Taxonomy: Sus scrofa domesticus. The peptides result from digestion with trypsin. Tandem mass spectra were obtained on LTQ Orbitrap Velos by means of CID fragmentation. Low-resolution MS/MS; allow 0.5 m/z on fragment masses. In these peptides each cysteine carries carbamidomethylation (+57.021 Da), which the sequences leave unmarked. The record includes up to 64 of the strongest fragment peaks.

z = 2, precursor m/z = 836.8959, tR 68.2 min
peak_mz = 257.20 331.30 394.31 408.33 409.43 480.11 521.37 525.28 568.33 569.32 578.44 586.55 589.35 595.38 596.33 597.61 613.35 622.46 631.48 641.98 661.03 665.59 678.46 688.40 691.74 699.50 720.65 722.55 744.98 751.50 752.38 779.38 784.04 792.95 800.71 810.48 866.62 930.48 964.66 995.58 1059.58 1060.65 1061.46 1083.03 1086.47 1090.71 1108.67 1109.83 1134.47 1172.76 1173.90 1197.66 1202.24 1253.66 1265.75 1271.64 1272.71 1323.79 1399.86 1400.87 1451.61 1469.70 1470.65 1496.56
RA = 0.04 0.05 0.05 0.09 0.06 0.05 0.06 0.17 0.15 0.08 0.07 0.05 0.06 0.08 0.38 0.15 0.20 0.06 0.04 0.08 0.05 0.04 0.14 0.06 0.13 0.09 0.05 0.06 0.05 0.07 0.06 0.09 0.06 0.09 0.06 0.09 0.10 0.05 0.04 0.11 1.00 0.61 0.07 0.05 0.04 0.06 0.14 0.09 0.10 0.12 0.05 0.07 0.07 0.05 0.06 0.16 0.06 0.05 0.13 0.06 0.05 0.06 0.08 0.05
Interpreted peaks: 1271.64 y11 | 1108.67 y10 | 678.46 b5 | 1399.86 y12 | 995.58 y9 | 866.62 y8 | 1134.47 b9-H2O | 1109.83 y10 M+1 | 408.33 y4 | 779.38 a6 | 751.50 y7 | 1265.75 b10 | 1469.70 b12 | 622.46 y6 | 1400.87 y12 M+1 | 521.37 y5 | 1272.71 y11 M+1 | 1090.71 y10-H2O | 1253.66 y11-H2O | 257.20 b2-NH3
Best match: AW[Oxidation]QYLEDETLGFGK (moderate, 70%)
Observed mass: 1671.777 Da